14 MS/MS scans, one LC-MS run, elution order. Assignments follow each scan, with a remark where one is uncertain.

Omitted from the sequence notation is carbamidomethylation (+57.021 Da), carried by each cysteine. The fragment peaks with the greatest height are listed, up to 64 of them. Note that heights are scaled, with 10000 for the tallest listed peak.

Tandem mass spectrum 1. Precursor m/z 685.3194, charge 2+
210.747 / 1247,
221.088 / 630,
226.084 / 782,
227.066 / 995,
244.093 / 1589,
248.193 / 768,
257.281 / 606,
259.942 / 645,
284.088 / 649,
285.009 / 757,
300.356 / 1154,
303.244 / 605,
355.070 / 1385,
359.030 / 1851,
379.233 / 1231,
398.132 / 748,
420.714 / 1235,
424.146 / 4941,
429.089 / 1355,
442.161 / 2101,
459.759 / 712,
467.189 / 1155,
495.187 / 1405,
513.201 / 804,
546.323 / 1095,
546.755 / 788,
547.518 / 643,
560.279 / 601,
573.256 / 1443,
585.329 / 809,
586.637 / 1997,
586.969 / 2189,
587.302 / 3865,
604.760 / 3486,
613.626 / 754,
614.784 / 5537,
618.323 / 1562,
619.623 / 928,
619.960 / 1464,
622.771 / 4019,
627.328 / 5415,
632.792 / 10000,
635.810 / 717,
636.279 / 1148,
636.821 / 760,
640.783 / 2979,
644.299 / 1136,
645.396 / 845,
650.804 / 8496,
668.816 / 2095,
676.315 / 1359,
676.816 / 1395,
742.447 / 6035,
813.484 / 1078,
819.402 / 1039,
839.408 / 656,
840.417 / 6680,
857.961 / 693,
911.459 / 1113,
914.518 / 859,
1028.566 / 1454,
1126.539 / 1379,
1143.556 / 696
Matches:
* QDGGTAPVASAS[Phospho]PK[Label:2H(4)] | 0.80
* QDGGTAPVAS[Phospho]ASPK[Label:2H(4)] | 0.20
The peaks do not settle the modification site.
Assignments for the leading candidate: 226.084 (b2-H2O) | 227.066 (b2-NH3) | 244.093 (b2) | 248.193 (y2) | 284.088 (b3-NH3) | 420.714 (y8^2+) | 442.161 (b5-NH3) | 513.201 (b6-NH3) | 546.323 (y6-H3PO4) | 573.256 (y5) | 644.299 (y6) | 645.396 (y7-H3PO4) | 676.315 (precursor-H2O^2+) | 676.816 (precursor-NH3^2+) | 742.447 (y8-H3PO4) | 813.484 (y9-H3PO4) | 840.417 (y8) | 911.459 (y9) | 914.518 (y10-H3PO4) | 1028.566 (y12-H3PO4) | 1126.539 (y12)

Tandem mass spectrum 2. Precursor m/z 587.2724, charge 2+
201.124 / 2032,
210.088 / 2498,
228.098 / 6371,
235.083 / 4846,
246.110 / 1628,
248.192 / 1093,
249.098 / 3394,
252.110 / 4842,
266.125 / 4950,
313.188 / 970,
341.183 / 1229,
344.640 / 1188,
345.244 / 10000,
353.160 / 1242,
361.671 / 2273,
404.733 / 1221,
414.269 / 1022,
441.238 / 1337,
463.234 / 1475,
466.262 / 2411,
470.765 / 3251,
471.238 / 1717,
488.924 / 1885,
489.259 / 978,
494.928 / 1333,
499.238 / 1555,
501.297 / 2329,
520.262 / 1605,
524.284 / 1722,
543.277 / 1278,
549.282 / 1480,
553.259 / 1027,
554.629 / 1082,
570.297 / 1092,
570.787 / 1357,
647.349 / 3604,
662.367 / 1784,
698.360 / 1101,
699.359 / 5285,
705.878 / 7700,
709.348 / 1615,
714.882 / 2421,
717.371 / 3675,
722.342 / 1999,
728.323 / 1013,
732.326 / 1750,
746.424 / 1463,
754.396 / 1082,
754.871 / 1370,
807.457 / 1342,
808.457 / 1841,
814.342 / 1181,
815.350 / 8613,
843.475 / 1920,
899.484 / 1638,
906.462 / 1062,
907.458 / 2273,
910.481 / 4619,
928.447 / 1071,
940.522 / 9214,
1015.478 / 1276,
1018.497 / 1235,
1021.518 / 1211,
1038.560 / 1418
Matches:
* ASSLSESS[Phospho]PPK[Label:2H(4)] | 0.85
* ASSLSES[Phospho]SPPK[Label:2H(4)] | 0.15
The peaks do not settle the modification site.
Assignments for the leading candidate: 228.098 (b3-H2O) | 246.110 (b3) | 248.192 (y2) | 341.183 (b4-H2O) | 345.244 (y3) | 414.269 (y4-H3PO4) | 499.238 (y9-H2O^2+) | 501.297 (y5-H3PO4) | 717.371 (y7-H3PO4) | 728.323 (y6) | 815.350 (y7) | 928.447 (y8) | 1015.478 (y9)

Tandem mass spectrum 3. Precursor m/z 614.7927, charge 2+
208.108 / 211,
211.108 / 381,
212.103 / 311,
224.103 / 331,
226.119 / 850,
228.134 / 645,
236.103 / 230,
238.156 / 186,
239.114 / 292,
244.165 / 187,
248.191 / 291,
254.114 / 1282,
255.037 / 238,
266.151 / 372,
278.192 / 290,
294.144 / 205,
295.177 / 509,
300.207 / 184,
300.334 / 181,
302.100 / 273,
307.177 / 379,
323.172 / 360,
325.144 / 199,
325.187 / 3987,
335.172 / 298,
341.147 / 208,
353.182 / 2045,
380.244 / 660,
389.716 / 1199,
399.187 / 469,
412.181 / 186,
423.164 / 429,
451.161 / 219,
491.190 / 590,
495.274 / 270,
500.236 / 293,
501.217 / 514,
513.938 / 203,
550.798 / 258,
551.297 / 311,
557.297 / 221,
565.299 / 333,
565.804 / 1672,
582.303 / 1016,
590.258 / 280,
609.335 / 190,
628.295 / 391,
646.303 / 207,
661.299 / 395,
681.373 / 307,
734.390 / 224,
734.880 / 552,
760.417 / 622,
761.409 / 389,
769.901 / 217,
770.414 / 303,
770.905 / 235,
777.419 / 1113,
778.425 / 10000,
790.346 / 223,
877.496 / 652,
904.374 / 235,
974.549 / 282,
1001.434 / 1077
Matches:
* SS[Phospho]PVPVSDTQK[Label:2H(4)] | 0.80
* S[Phospho]SPVPVSDTQK[Label:2H(4)] | 0.20
The peaks do not settle the modification site.
Assignments for the leading candidate: 254.114 (b3-H3PO4) | 255.037 (b2) | 353.182 (b4-H3PO4) | 380.244 (y3) | 389.716 (y7^2+) | 399.187 (internal PVSD) | 423.164 (a4) | 451.161 (b4) | 495.274 (y4) | 500.236 (internal PVSDT) | 565.804 (precursor-H3PO4^2+) | 582.303 (y5) | 628.295 (internal PVSDTQ) | 681.373 (y6) | 760.417 (y7-H2O) | 761.409 (y7-NH3) | 778.425 (y7) | 877.496 (y8) | 974.549 (y9)

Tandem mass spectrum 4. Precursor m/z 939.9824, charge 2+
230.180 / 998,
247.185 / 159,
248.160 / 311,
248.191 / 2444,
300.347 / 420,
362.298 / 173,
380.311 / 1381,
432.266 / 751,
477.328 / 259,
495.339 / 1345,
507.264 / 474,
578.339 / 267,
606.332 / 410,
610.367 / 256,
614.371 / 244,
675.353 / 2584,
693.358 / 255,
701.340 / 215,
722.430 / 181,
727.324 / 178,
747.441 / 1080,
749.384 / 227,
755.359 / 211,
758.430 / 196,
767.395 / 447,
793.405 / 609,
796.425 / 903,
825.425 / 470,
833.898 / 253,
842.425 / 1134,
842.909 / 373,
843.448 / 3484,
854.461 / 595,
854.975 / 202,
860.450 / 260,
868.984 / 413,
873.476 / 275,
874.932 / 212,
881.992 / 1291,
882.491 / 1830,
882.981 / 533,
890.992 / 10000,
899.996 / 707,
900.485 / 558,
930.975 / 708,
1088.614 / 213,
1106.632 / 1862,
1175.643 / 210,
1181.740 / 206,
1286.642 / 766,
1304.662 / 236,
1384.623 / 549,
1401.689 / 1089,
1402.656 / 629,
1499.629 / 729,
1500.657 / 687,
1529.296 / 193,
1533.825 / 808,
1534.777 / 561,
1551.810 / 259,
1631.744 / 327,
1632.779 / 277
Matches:
* TADGR[Label:13C(6)]VS[Phospho]PAGGTLDDK[Label:2H(4)]PK[Label:2H(4)] | 0.98
Assignments: 230.180 (y2-H2O) | 248.191 (y2) | 380.311 (y3) | 477.328 (y4-H2O) | 495.339 (y4) | 507.264 (b5) | 578.339 (a6) | 606.332 (b6) | 610.367 (y5) | 675.353 (b7-H3PO4) | 701.340 (b15-H3PO4^2+) | 747.441 (y15-H3PO4^2+) | 767.395 (b16-H3PO4^2+) | 796.425 (y15^2+) | 843.448 (b9-H3PO4) | 890.992 (precursor-H3PO4^2+) | 930.975 (precursor-H2O^2+) | 1088.614 (y11-H2O) | 1106.632 (y11) | 1175.643 (y12-H3PO4) | 1286.642 (b14-H3PO4) | 1384.623 (b14)

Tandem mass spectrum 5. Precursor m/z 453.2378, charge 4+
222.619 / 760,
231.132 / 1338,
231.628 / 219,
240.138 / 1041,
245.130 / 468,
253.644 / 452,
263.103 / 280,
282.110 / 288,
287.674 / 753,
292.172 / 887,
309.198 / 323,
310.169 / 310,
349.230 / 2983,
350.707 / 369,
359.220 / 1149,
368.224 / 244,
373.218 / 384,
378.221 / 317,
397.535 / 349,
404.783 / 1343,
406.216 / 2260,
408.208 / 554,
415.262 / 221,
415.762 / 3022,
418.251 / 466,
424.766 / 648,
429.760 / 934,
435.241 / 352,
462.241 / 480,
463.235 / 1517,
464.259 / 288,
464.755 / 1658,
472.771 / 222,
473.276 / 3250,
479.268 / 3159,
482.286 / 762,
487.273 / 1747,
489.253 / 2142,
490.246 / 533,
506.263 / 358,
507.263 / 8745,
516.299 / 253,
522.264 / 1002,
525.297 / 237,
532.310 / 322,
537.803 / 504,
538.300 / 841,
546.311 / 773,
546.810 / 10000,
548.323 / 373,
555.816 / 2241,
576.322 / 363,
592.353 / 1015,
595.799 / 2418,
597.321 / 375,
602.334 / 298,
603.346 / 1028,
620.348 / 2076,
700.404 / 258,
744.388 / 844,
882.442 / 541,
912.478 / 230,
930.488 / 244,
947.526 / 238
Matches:
* R[Label:13C(6)]ENTLFDIHR[Label:13C(6)]S[Phospho]PAR[Label:13C(6)] | 0.99
Assignments: 245.130 (b4-H2O^2+) | 263.103 (internal FD) | 292.172 (b2) | 310.169 (y7^3+) | 349.230 (y3) | 359.220 (y6-H3PO4^2+) | 378.221 (a3) | 397.535 (y9^3+) | 406.216 (b3) | 408.208 (y6^2+) | 415.762 (y7-H3PO4^2+) | 418.251 (y4-H3PO4) | 464.755 (y7^2+) | 473.276 (y8-H3PO4^2+) | 479.268 (a4) | 489.253 (b4-H2O) | 507.263 (b4) | 522.264 (y8^2+) | 546.810 (y9-H3PO4^2+) | 592.353 (a5) | 595.799 (y9^2+) | 602.334 (b5-H2O) | 620.348 (b5) | 882.442 (b7)

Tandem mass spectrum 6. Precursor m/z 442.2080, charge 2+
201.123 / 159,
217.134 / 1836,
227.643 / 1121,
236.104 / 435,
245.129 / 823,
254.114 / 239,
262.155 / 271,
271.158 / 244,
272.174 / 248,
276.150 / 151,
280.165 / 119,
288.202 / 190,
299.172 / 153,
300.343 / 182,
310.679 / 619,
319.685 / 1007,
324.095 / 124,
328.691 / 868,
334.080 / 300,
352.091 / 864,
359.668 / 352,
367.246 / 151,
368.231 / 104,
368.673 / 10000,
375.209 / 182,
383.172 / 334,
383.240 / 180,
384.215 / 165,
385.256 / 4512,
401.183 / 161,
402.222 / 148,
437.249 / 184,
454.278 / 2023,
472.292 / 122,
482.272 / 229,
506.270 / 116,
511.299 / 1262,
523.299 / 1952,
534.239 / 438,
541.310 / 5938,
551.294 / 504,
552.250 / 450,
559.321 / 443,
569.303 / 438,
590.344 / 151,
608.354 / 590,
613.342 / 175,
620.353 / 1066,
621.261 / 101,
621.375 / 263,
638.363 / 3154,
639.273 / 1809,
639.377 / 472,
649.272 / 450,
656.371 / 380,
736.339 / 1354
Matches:
* FPSS[Phospho]PLR | 0.99
Assignments: 217.134 (a2) | 227.643 (y4-H3PO4^2+) | 245.129 (b2) | 271.158 (y5-H3PO4^2+) | 288.202 (y2) | 319.685 (y6-H3PO4^2+) | 334.080 (internal PSS[Phospho]-H2O) | 352.091 (internal PSS[Phospho]) | 359.668 (y6-H2O^2+) | 367.246 (y3-H2O) | 368.231 (y3-NH3) | 368.673 (y6^2+) | 385.256 (y3) | 401.183 (b4-H3PO4) | 454.278 (y4-H3PO4) | 534.239 (y4-H2O) | 541.310 (y5-H3PO4) | 552.250 (y4) | 638.363 (y6-H3PO4) | 736.339 (y6)

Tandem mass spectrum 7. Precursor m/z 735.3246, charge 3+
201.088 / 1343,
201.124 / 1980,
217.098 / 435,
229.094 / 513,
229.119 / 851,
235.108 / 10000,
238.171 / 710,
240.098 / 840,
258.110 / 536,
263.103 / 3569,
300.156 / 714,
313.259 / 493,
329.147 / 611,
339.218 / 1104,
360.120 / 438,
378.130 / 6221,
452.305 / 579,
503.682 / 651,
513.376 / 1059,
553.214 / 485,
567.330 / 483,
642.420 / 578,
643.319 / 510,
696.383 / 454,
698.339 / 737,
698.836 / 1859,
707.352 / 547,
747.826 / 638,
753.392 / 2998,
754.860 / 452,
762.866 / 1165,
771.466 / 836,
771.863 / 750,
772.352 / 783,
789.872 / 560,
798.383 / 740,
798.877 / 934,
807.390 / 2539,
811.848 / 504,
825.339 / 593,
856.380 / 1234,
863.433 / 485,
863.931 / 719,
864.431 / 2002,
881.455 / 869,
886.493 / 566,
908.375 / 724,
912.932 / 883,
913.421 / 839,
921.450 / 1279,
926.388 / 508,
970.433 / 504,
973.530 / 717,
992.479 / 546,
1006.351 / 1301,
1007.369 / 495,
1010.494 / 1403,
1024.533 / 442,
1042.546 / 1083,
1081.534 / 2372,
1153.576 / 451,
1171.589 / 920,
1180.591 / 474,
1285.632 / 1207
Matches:
* NNEES[Phospho]PTATVAEQGEDITSK[Label:2H(4)] | 0.90
* NNEESPT[Phospho]ATVAEQGEDITSK[Label:2H(4)] | 0.10
The peaks do not settle the modification site.
Assignments for the leading candidate: 229.094 (b2) | 238.171 (y2) | 300.156 (internal VAE) | 329.147 (internal AEQ) | 339.218 (y3) | 452.305 (y4) | 567.330 (y5) | 753.392 (y7) | 825.339 (b8-H3PO4) | 863.433 (y8-H2O) | 864.431 (y8-NH3) | 881.455 (y8) | 926.388 (b9-H3PO4) | 992.479 (y9-H2O) | 1006.351 (b9-H2O) | 1010.494 (y9) | 1081.534 (y10) | 1180.591 (y11)

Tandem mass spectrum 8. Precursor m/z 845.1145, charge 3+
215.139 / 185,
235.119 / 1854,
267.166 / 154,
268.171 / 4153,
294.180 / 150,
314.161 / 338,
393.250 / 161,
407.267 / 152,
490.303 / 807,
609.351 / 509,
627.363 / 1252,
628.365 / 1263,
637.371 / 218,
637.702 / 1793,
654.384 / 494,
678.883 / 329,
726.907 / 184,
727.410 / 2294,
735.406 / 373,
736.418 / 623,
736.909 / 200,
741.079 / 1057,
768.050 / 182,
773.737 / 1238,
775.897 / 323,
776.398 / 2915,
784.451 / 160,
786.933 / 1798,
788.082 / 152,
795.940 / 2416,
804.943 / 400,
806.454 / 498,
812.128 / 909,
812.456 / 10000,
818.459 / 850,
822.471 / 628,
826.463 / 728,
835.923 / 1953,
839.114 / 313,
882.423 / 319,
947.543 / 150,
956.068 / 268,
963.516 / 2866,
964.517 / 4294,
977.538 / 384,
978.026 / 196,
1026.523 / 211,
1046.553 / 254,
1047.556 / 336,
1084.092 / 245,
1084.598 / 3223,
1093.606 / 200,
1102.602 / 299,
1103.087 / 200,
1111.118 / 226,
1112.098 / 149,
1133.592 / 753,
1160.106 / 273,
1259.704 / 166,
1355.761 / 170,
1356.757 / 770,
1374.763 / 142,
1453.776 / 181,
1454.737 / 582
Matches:
* TLPSGS[Phospho]PR[Label:13C(6)]PGQLER[Label:13C(6)]PTSLALDSR[Label:13C(6)] | 0.35
* TLPS[Phospho]GSPR[Label:13C(6)]PGQLER[Label:13C(6)]PTSLALDSR[Label:13C(6)] | 0.15
The peaks do not settle the modification site.
Assignments for the leading candidate: 215.139 (b2) | 268.171 (y2) | 294.180 (b3-H2O) | 773.737 (y21^3+) | 775.897 (b14-H2O^2+) | 776.398 (b14-NH3^2+) | 784.451 (b8-H3PO4) | 812.456 (precursor-H3PO4^3+) | 826.463 (y15^2+) | 839.114 (precursor-H2O^3+) | 882.423 (b8) | 1084.598 (b21-H3PO4^2+) | 1111.118 (y21-H3PO4^2+) | 1133.592 (b21^2+) | 1160.106 (y21^2+)

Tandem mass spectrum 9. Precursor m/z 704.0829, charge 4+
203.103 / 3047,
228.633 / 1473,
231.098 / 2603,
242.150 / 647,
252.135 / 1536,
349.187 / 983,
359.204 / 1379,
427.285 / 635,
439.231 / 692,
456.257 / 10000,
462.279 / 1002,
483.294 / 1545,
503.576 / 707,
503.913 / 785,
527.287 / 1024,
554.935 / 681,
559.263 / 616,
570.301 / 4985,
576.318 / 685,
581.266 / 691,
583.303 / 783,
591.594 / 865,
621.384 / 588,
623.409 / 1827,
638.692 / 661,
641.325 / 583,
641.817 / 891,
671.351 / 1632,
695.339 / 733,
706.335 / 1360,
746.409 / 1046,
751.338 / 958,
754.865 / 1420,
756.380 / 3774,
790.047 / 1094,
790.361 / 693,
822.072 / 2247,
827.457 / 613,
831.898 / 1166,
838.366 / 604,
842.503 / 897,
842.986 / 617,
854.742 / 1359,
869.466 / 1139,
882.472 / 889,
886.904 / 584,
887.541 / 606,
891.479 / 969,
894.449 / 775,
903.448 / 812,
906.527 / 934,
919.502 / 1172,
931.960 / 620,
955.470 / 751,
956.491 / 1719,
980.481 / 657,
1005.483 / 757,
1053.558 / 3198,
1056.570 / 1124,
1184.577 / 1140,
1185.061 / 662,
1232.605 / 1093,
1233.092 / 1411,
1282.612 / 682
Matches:
* PGPPPSTSS[Phospho]PHLTAHSEPSLWNPPSR | 0.45
* PGPPPSTS[Phospho]SPHLTAHSEPSLWNPPSR | 0.15
* PGPPPS[Phospho]TSSPHLTAHSEPSLWNPPSR | 0.15
* PGPPPST[Phospho]SSPHLTAHSEPSLWNPPSR | 0.05
The peaks do not settle the modification site.
Assignments for the leading candidate: 228.633 (y4^2+) | 252.135 (b3) | 349.187 (b4) | 359.204 (y3) | 439.231 (y4-NH3) | 456.257 (y4) | 570.301 (y5) | 695.339 (y12-NH3^2+) | 756.380 (y6) | 831.898 (b17-H3PO4^2+) | 869.466 (y7) | 956.491 (y8) | 980.481 (b20-H3PO4^2+) | 1053.558 (y9) | 1232.605 (y23-H3PO4^2+)

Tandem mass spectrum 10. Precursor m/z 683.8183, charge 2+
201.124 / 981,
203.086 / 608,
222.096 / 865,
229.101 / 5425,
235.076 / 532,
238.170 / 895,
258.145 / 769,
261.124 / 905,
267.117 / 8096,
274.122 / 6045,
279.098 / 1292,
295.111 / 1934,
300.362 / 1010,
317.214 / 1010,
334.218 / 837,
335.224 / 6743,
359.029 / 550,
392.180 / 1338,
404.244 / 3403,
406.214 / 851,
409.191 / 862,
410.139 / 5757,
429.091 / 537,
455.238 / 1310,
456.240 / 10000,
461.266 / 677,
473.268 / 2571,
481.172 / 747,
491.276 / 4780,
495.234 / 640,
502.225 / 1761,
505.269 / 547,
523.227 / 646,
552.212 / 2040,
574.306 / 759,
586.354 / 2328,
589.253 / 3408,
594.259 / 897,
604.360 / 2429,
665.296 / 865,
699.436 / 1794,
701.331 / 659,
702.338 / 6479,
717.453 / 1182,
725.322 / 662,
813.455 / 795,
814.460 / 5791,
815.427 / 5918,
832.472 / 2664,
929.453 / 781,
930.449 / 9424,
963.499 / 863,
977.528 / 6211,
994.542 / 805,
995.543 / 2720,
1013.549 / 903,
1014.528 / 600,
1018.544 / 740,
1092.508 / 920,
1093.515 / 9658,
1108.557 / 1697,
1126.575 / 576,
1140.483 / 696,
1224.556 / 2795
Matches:
* AAMYDIISS[Phospho]PSK[Label:2H(4)] | 0.98
Assignments: 201.124 (internal IS) | 203.086 (internal AM) | 238.170 (y2) | 267.117 (internal MY-CO) | 274.122 (b3) | 279.098 (internal YD) | 295.111 (internal MY) | 317.214 (y3-H2O) | 335.224 (y3) | 392.180 (internal YDI) | 404.244 (y4-H3PO4) | 410.139 (internal MYD) | 481.172 (internal AMYD) | 491.276 (y5-H3PO4) | 502.225 (y4) | 505.269 (internal YDII) | 523.227 (internal MYDI) | 552.212 (b5) | 589.253 (y5) | 604.360 (y6-H3PO4) | 665.296 (b6) | 702.338 (y6) | 717.453 (y7-H3PO4) | 815.427 (y7) | 832.472 (y8-H3PO4) | 930.449 (y8) | 995.543 (y9-H3PO4) | 1093.515 (y9) | 1126.575 (y10-H3PO4) | 1224.556 (y10)

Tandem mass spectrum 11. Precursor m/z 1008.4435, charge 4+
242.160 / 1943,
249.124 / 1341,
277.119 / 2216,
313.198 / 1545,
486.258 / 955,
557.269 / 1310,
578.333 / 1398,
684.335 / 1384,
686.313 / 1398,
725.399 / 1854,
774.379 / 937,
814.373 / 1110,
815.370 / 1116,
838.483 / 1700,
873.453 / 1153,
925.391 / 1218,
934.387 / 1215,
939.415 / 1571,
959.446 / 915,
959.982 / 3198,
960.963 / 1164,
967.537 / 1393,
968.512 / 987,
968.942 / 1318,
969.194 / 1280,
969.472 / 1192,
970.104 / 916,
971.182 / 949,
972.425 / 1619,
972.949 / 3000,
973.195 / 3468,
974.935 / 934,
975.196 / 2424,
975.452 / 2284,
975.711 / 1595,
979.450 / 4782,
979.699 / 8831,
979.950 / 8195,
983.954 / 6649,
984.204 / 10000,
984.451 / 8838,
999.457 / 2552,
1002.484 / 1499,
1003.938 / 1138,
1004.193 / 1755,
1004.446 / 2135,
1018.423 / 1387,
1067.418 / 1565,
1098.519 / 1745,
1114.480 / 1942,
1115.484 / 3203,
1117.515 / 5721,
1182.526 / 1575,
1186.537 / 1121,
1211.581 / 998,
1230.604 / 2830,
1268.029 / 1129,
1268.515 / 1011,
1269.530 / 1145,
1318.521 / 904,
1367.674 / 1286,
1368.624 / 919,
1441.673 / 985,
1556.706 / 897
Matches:
* KELN[Deamidated]S[Phospho]NHDGADETSEKEQQEAIEHIDEVQNEIDR | 0.75
* KELNS[Phospho]NHDGADETSEKEQ[Deamidated]QEAIEHIDEVQNEIDR | 0.05
Assignments for the leading candidate: 486.258 (b4) | 684.335 (y11^2+) | 774.379 (y6) | 873.453 (y7) | 934.387 (b24^3+) | 960.963 (y16-NH3^2+) | 969.472 (y16^2+) | 983.954 (precursor-H3PO4^4+) | 984.204 (precursor-H3PO4^4+ 13C) | 984.451 (precursor-H3PO4^4+ 13C2) | 1002.484 (y8) | 1003.938 (precursor-H2O^4+) | 1004.193 (precursor-NH3^4+) | 1004.446 (precursor-NH3^4+ 13C) | 1117.515 (y9) | 1182.526 (y30^3+) | 1230.604 (y10) | 1268.029 (b22^2+) | 1367.674 (y11)

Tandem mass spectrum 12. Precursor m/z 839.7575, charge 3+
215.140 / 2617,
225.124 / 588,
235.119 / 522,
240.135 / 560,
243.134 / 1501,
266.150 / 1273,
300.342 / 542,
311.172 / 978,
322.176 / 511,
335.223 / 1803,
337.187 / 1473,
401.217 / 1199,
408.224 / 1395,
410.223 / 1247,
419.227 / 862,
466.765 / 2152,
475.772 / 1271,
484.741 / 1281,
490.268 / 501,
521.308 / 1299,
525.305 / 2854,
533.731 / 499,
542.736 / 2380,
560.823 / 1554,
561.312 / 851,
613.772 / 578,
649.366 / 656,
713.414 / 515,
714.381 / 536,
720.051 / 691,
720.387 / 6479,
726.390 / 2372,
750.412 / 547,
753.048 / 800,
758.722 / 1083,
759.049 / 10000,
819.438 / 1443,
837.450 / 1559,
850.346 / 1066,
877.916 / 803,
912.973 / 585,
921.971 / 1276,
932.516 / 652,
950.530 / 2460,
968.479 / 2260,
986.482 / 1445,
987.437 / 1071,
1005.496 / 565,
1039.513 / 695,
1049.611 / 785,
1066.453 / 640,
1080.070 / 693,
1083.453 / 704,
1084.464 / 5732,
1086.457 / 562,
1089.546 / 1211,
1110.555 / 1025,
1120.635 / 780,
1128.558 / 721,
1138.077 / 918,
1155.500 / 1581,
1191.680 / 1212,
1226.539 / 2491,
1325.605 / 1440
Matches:
* ELPPAAAIGATSLVAAPHSSSSS[Phospho]PSK[Label:2H(4)] | 0.35
* ELPPAAAIGATSLVAAPHS[Phospho]SSSSPSK[Label:2H(4)] | 0.15
* ELPPAAAIGATSLVAAPHSSS[Phospho]SSPSK[Label:2H(4)] | 0.15
* ELPPAAAIGATSLVAAPHSS[Phospho]SSSPSK[Label:2H(4)] | 0.10
The peaks do not settle the modification site.
Assignments for the leading candidate: 215.140 (a2) | 225.124 (b2-H2O) | 240.135 (internal PAA) | 243.134 (b2) | 266.150 (internal PPA) | 311.172 (internal PAAA) | 322.176 (b3-H2O) | 335.223 (y3) | 337.187 (internal PPAA) | 408.224 (internal PPAAA) | 419.227 (b4-H2O) | 490.268 (b5-H2O) | 521.308 (internal PPAAAI) | 533.731 (y10-H2O^2+) | 542.736 (y10^2+) | 613.772 (y12^2+) | 714.381 (y15-H3PO4^2+) | 759.049 (y24^3+) | 850.346 (y8) | 877.916 (y18^2+) | 986.482 (y10-H3PO4) | 1005.496 (y21^2+) | 1066.453 (y10-H2O) | 1084.464 (y10) | 1089.546 (y23^2+) | 1128.558 (y12-H3PO4) | 1138.077 (y24^2+) | 1155.500 (y11) | 1226.539 (y12) | 1325.605 (y13)

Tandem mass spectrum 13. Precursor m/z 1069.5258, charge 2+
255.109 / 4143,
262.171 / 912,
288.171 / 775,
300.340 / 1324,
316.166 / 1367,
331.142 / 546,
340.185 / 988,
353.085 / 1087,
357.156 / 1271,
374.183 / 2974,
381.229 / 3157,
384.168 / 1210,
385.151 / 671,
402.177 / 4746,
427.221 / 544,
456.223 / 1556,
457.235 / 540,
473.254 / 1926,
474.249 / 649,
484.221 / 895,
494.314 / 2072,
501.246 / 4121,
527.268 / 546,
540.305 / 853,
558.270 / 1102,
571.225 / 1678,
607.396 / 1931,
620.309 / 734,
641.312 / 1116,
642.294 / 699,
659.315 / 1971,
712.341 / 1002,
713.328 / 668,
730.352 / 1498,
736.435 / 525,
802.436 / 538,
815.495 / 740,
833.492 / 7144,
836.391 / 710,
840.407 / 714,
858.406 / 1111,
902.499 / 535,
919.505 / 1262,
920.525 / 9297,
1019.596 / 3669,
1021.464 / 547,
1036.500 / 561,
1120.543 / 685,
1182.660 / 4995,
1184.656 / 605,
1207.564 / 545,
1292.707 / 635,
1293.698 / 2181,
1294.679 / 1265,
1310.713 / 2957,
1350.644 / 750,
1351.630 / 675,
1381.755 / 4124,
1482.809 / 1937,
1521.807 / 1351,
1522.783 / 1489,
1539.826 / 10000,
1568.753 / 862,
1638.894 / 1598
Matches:
* ANS[Phospho]FVGTAQYVSPELLTEK[Label:2H(4)] | 0.99
Assignments: 255.109 (b3-H3PO4) | 262.171 (y2-H2O) | 340.185 (internal PEL) | 353.085 (b3) | 381.229 (y3) | 402.177 (b4-H3PO4) | 427.221 (internal SPEL) | 494.314 (y4) | 501.246 (b5-H3PO4) | 558.270 (b6-H3PO4) | 607.396 (y5) | 659.315 (b7-H3PO4) | 730.352 (b8-H3PO4) | 736.435 (y6) | 833.492 (y7) | 858.406 (b9-H3PO4) | 920.525 (y8) | 1019.596 (y9) | 1120.543 (b11-H3PO4) | 1182.660 (y10) | 1292.707 (y11-H2O) | 1293.698 (y11-NH3) | 1310.713 (y11) | 1381.755 (y12) | 1482.809 (y13) | 1521.807 (y14-H2O) | 1539.826 (y14) | 1638.894 (y15)

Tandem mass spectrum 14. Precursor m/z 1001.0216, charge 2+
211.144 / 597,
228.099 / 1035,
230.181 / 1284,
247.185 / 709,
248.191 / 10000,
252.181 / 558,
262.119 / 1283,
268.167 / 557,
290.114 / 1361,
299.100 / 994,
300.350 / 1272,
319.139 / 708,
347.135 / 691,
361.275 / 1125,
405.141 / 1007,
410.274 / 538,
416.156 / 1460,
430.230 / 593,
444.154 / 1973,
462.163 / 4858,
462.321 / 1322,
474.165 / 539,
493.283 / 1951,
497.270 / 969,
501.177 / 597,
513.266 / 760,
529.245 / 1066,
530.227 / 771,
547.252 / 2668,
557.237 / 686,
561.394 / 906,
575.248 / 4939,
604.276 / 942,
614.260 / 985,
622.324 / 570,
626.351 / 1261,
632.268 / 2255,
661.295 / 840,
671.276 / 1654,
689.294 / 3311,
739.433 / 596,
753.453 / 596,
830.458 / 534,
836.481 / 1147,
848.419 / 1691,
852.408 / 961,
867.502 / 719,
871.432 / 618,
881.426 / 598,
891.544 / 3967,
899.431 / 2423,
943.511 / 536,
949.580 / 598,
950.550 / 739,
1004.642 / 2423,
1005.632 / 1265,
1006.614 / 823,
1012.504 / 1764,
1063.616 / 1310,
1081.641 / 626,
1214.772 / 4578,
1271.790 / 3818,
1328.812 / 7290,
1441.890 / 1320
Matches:
* GS[Phospho]YGDLGGPIITTQVTIPK[Label:2H(4)] | 0.99
Assignments: 211.144 (internal PI) | 230.181 (y2-H2O) | 248.191 (y2) | 268.167 (internal GPI) | 290.114 (b3-H3PO4) | 347.135 (b4-H3PO4) | 361.275 (y3) | 430.230 (internal TTQV) | 462.163 (b5-H3PO4) | 462.321 (y4) | 561.394 (y5) | 575.248 (b6-H3PO4) | 632.268 (b7-H3PO4) | 689.294 (b8-H3PO4) | 891.544 (y8) | 899.431 (b10-H3PO4) | 1004.642 (y9) | 1012.504 (b11-H3PO4) | 1214.772 (y11) | 1271.790 (y12) | 1328.812 (y13) | 1441.890 (y14)

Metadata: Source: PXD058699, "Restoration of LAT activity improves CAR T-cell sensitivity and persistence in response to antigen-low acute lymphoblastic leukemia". Sampled organism(s): Homo sapiens. Recorded for this sample: strain: Jurkat (CD22BBz CAR clone) co-incubated with NALM6; material: cells; time: 15 min co-incubation; extract: phosphopeptides (TiO2 and Fe-NTA enrichment); fraction: high pH fraction 6. The peptides come from proteins digested with trypsin. Instrument: Q Exactive HF-X (fragmentation by HCD).